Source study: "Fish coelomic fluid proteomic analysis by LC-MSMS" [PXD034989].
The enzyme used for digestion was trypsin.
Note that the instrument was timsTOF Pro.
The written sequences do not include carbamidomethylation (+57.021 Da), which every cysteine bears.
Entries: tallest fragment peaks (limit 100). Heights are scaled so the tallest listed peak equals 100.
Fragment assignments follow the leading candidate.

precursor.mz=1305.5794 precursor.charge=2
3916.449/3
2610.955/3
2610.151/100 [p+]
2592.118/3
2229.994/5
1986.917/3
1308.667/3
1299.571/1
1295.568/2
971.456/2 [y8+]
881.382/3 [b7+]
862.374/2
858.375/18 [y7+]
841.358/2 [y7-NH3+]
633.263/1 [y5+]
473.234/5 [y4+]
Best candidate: SFFPESWLWNEESLPQCPDNK - very likely, 90%
Molecular formula: C119H164N28O37S | Monoisotopic mass: 2609.1533 Da | Bond coverage: 5 of 20 | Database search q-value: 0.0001 | Precursor neutral mass: 2609.144 Da | Order not fixed by the main ion series: S1-W7, L8-S13, P15-Q16, P18-K21